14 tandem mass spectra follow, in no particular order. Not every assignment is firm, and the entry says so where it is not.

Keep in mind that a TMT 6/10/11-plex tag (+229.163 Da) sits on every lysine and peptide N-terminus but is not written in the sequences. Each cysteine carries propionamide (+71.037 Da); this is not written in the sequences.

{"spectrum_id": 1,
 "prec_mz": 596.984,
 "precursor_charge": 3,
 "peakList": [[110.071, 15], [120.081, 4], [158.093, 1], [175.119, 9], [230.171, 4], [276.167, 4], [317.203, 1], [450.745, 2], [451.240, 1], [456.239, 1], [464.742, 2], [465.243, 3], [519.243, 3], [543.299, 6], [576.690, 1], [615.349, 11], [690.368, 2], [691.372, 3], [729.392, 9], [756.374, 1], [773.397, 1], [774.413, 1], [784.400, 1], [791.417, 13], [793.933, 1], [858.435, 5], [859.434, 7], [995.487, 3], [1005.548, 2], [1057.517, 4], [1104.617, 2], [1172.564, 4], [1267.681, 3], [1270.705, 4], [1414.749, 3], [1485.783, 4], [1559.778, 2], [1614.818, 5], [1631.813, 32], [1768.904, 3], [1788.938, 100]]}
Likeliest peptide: CDKEVYFAER
How sure: probable
Not ruled out: none in contention
Interpreted peaks:
| m/z | ion |
|---|---|
| 1788.94 | precursor |
| 175.12 | y1 |
| 1614.82 | b9 |
| 120.08 | imm(F) |
| 230.17 | tag ion |
| 1485.78 | b8 |
| 1270.71 | y8 |
| 1267.68 | b6 |
| 1414.75 | b7 |
| 519.24 | b2 |
| 1104.62 | b5 |
| 1005.55 | b4 |
| 158.09 | y1-NH3 |
| 784.40 | y6 |

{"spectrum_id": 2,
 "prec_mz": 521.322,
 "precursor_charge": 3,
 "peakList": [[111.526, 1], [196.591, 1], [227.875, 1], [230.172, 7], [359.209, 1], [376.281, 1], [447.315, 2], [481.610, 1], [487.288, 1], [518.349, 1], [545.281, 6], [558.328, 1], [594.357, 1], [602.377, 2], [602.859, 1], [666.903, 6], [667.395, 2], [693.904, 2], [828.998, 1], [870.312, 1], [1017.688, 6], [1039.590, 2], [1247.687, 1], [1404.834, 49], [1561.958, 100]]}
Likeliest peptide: EADKAAAAK
How sure: probable
Not ruled out: none in contention
Interpreted peaks:
| m/z | ion |
|---|---|
| 1561.96 | precursor |
| 230.17 | tag ion |
| 1017.69 | y6 |
| 545.28 | b3 |
| 602.38 | y8++ |
| 447.32 | y2 |
| 558.33 | b7++ |
| 376.28 | y1 |
| 487.29 | b5++ |
| 359.21 | b1 |
| 518.35 | y3 |

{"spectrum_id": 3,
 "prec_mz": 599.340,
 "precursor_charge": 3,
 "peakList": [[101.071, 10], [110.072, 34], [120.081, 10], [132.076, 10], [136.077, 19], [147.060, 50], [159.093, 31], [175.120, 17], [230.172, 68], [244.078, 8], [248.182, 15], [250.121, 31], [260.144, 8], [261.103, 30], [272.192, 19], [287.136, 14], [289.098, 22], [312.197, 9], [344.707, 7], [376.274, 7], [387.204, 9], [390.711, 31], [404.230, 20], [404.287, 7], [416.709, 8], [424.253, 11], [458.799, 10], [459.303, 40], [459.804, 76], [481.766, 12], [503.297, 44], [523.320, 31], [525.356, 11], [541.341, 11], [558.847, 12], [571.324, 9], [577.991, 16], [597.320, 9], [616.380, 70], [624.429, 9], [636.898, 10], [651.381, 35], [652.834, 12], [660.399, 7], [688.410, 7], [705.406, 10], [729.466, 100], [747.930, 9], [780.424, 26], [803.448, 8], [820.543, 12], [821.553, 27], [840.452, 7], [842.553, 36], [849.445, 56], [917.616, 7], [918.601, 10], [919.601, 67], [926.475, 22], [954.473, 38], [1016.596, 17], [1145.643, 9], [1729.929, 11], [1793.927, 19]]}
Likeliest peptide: HGVQECILLVTQR
How sure: secure
Not ruled out: none in contention
Interpreted peaks:
| m/z | ion |
|---|---|
| 729.47 | y6 |
| 616.38 | y5 |
| 230.17 | tag ion |
| 503.30 | y4 |
| 954.47 | b6 |
| 842.55 | y7 |
| 651.38 | b4 |
| 110.07 | imm(H) |
| 523.32 | b3 |
| 390.71 | b5++ |
| 780.42 | b5 |
| 926.48 | a6 |
| 404.23 | y3 |
| 175.12 | y1 |
| 1016.60 | y8 |
| 424.25 | b2 |
| 101.07 | imm(Q) |
| 1145.64 | y9 |
| 387.20 | y3-NH3 |

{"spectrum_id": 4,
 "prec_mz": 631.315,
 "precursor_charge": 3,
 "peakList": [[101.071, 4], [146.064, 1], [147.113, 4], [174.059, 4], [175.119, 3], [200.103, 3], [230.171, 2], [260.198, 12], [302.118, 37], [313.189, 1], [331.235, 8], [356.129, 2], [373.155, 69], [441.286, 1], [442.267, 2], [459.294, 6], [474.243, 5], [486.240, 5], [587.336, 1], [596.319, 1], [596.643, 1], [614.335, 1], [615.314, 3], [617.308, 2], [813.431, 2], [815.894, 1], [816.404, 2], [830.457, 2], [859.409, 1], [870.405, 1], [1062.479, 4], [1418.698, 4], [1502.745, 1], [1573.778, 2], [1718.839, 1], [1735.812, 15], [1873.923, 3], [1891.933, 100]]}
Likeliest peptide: EDISRPCQSWAGSR
How sure: probable
Not ruled out: none in contention
Interpreted peaks:
| m/z | ion |
|---|---|
| 1891.93 | precursor |
| 474.24 | b2 |
| 1418.70 | y12 |
| 101.07 | imm(Q) |
| 1062.48 | y9 |
| 615.31 | b8++ |
| 175.12 | y1 |
| 813.43 | b5-NH3 |
| 830.46 | b5 |
| 1573.78 | b11 |
| 230.17 | tag ion |
| 859.41 | b13++ |
| 1502.75 | b10 |
| 815.89 | b12++ |

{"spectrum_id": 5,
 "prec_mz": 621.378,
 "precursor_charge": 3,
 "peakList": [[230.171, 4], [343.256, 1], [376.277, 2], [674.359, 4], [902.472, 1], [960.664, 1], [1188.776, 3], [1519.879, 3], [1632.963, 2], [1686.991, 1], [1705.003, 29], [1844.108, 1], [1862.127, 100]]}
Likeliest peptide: LSEDVEQVKK
How sure: probable
Not ruled out: none in contention
Interpreted peaks:
| m/z | ion |
|---|---|
| 1862.13 | precursor |
| 674.36 | b4 |
| 230.17 | tag ion |
| 1188.78 | y6 |
| 1519.88 | y9 |
| 376.28 | y1 |
| 343.26 | b1 |
| 902.47 | b6 |
| 960.66 | y4 |

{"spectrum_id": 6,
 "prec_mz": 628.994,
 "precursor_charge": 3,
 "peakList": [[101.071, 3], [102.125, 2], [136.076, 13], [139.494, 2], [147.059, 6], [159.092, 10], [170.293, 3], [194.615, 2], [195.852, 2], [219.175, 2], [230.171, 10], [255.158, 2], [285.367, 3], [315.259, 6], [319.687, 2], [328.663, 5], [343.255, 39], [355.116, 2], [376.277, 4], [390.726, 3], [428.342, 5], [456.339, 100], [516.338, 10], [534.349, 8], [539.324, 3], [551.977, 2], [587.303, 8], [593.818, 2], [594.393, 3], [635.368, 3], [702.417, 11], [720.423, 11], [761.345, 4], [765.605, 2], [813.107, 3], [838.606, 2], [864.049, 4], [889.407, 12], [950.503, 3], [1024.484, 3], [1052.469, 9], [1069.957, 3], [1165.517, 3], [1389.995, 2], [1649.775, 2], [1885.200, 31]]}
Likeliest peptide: DNQCQYIWGTK
How sure: secure
Not ruled out: none in contention
Interpreted peaks:
| m/z | ion |
|---|---|
| 136.08 | imm(Y) |
| 889.41 | b5 |
| 702.42 | y4-H2O |
| 720.42 | y4 |
| 230.17 | tag ion |
| 516.34 | y3-H2O |
| 159.09 | imm(W) |
| 1052.47 | b6 |
| 587.30 | b3 |
| 534.35 | y3 |
| 376.28 | y1 |
| 761.35 | b4 |
| 101.07 | imm(Q) |

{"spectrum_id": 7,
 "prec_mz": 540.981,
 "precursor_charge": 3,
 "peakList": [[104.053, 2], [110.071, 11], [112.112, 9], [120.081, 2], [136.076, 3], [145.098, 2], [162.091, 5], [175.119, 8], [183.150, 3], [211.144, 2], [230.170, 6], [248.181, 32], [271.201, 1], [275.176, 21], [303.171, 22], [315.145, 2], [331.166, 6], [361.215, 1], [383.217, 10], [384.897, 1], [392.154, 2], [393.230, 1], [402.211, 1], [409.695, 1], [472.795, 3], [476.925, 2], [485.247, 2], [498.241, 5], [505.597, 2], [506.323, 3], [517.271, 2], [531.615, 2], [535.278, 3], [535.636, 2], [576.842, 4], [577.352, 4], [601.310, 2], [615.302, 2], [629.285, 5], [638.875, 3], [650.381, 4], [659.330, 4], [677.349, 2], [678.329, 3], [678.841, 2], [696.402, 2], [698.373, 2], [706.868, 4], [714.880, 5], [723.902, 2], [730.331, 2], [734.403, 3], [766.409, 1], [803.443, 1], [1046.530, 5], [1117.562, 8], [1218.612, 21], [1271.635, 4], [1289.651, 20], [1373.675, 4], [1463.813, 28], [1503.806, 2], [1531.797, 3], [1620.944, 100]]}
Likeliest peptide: DIKEHAFFR
How sure: probable
Not ruled out: none in contention
Interpreted peaks:
| m/z | ion |
|---|---|
| 110.07 | imm(H) |
| 175.12 | y1 |
| 230.17 | tag ion |
| 650.38 | b7++ |
| 576.84 | b6++ |
| 638.88 | y8++ |
| 472.80 | b4++ |
| 723.90 | b8++ |
| 677.35 | y5 |
| 120.08 | imm(F) |

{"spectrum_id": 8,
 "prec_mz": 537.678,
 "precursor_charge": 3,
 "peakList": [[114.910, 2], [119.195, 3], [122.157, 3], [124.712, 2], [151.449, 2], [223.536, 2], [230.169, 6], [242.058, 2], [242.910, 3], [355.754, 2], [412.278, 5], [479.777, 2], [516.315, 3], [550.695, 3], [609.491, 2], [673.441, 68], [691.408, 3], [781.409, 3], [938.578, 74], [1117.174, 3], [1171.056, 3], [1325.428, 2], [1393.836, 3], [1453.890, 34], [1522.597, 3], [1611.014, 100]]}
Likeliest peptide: VKHDPSLK
How sure: favoured
Not ruled out: none in contention
Interpreted peaks:
| m/z | ion |
|---|---|
| 1611.01 | precursor |
| 938.58 | b4 |
| 673.44 | y4 |
| 230.17 | tag ion |
| 412.28 | b3++ |

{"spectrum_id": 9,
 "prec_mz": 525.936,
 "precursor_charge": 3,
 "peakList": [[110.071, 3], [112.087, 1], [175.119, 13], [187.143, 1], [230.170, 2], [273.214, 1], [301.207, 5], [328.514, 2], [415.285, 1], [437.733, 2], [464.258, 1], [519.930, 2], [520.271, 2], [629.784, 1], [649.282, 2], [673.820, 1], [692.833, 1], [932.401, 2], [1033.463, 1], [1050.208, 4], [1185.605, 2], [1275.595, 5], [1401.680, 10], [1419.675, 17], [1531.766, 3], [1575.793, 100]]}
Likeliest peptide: APQTGSREETDR
How sure: probable
Not ruled out: none in contention
Interpreted peaks:
| m/z | ion |
|---|---|
| 1575.79 | precursor |
| 175.12 | y1 |
| 1401.68 | b11 |
| 301.21 | b1 |
| 1275.60 | y11 |
| 649.28 | y5 |
| 520.27 | b8-NH3++ |
| 230.17 | tag ion |
| 519.93 | precursor-H2O+++ |
| 932.40 | y8-NH3 |
| 1185.61 | b9 |
| 1033.46 | y9-NH3 |
| 629.78 | y11-NH3++ |
| 273.21 | a1 |
| 112.09 | imm(R-NH3) |
| 692.83 | b11-NH3++ |

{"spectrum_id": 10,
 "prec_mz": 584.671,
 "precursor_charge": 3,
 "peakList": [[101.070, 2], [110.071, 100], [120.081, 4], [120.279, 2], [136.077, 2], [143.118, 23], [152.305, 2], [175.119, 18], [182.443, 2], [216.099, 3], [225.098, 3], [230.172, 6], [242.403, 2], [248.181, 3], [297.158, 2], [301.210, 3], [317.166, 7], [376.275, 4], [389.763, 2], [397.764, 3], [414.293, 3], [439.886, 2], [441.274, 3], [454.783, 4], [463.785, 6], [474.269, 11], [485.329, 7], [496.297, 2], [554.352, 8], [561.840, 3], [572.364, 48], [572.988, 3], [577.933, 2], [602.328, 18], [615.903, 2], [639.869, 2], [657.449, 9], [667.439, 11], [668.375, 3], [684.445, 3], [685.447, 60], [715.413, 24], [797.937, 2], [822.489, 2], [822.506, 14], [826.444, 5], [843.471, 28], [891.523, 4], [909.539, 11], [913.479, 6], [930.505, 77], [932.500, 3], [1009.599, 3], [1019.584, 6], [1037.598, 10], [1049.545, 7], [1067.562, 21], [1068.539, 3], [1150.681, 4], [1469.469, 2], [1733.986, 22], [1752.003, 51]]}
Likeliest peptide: ALASIHSQLQGLER
How sure: secure
Not ruled out: none in contention
Interpreted peaks:
| m/z | ion |
|---|---|
| 110.07 | imm(H) |
| 930.51 | y8 |
| 685.45 | b5 |
| 1752.00 | precursor |
| 572.36 | b4 |
| 843.47 | y7 |
| 715.41 | y6 |
| 1067.56 | y9 |
| 175.12 | y1 |
| 602.33 | y5 |
| 822.51 | b6 |
| 667.44 | b5-H2O |
| 474.27 | y4 |
| 909.54 | b7 |
| 1037.60 | b8 |
| 657.45 | a5 |
| 554.35 | b4-H2O |
| 485.33 | b3 |
| 1049.55 | y9-H2O |
| 230.17 | tag ion |
| 1019.58 | b8-H2O |
| 913.48 | y8-NH3 |
| 826.44 | y7-NH3 |
| 1150.68 | b9 |
| 891.52 | b7-H2O |
| 225.10 | HS internal |
| 1009.60 | a8 |
| 414.29 | b2 |
| 216.10 | SQ internal |
| 301.21 | b1 |
| 639.87 | b10++ |
| 101.07 | imm(Q) |

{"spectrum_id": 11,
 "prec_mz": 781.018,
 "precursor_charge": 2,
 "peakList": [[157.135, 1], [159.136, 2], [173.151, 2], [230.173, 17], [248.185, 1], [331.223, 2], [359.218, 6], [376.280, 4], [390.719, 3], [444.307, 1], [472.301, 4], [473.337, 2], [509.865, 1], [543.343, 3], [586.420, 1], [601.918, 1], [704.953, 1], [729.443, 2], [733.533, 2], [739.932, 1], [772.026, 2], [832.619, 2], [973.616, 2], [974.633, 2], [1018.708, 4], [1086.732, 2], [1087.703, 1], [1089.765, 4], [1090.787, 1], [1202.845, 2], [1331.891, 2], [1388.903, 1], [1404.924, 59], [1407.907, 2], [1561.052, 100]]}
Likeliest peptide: EIASVVKK
How sure: probable
Not ruled out: none in contention
Interpreted peaks:
| m/z | ion |
|---|---|
| 1561.05 | precursor |
| 230.17 | tag ion |
| 359.22 | b1 |
| 1018.71 | y5 |
| 376.28 | y1 |
| 1089.77 | y6 |
| 472.30 | b2 |
| 543.34 | b3 |
| 1202.85 | y7 |
| 832.62 | y3 |
| 772.03 | precursor-H2O++ |
| 729.44 | b5 |
| 733.53 | y2 |
| 331.22 | a1 |
| 444.31 | a2 |
| 601.92 | y7++ |
| 509.87 | y5++ |

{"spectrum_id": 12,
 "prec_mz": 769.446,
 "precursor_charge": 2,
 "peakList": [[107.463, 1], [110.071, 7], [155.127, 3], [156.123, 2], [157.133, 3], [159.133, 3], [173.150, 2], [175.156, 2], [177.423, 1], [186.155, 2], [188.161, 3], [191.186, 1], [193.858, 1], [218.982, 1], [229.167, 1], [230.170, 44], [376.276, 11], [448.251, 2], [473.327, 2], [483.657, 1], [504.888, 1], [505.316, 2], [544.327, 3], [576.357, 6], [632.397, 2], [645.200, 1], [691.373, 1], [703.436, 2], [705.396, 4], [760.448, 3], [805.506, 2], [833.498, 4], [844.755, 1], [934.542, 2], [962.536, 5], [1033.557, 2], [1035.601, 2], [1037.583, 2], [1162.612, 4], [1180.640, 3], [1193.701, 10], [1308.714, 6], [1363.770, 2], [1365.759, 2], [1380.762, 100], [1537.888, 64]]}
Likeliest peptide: DMKEAEK
How sure: probable
Not ruled out: none in contention
Interpreted peaks:
| m/z | ion |
|---|---|
| 1537.89 | precursor |
| 230.17 | tag ion |
| 376.28 | y1 |
| 1193.70 | y6 |
| 576.36 | y3 |
| 962.54 | b4 |
| 705.40 | y4 |
| 1162.61 | b6 |
| 833.50 | b3 |
| 760.45 | precursor-H2O++ |
| 505.32 | y2 |
| 805.51 | a3 |
| 1033.56 | b5 |
| 448.25 | a2 |
| 934.54 | a4 |

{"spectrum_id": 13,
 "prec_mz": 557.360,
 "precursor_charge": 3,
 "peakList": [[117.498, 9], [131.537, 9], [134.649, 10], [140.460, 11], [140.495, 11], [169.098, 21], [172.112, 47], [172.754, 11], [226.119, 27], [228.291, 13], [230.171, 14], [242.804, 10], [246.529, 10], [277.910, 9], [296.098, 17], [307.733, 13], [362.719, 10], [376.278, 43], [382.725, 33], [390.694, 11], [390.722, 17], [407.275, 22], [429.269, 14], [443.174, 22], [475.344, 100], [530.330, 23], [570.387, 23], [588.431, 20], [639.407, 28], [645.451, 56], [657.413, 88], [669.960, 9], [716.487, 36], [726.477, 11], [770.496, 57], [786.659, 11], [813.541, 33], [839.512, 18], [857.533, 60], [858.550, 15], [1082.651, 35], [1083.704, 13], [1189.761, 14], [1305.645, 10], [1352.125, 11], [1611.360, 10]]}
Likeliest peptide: LGGLSISPAGIVK
How sure: secure
Not ruled out: none in contention
Interpreted peaks:
| m/z | ion |
|---|---|
| 475.34 | y2 |
| 657.41 | b5 |
| 857.53 | b7 |
| 770.50 | b6 |
| 645.45 | y4 |
| 376.28 | y1 |
| 716.49 | y5 |
| 1082.65 | b10 |
| 813.54 | y6 |
| 639.41 | b5-H2O |
| 226.12 | PAG internal |
| 570.39 | b4 |
| 407.28 | y6++ |
| 169.10 | PA internal |
| 588.43 | y3 |
| 839.51 | b7-H2O |
| 230.17 | tag ion |

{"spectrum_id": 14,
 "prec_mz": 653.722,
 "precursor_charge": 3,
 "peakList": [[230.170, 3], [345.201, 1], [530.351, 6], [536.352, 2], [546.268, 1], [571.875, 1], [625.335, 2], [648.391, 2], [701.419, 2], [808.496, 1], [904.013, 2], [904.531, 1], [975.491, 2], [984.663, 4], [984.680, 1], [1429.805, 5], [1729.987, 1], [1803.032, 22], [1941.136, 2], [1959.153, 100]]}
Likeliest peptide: DSNLSAASPKPGK
How sure: probable
Not ruled out: none in contention
Interpreted peaks:
| m/z | ion |
|---|---|
| 1959.15 | precursor |
| 530.35 | y3 |
| 1429.81 | b10 |
| 984.66 | y5 |
| 230.17 | tag ion |
| 975.49 | b8 |
| 536.35 | y6++ |
| 571.88 | y7++ |
| 546.27 | b3 |
| 345.20 | b1 |

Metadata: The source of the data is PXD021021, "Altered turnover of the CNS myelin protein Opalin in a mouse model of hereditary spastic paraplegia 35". Organism of origin: Mus musculus. The peptides come from proteins digested with trypsin. The instrument used was LTQ Orbitrap Velos. Fragment m/z values are singly charged equivalents where a charge could be assigned, and as recorded otherwise.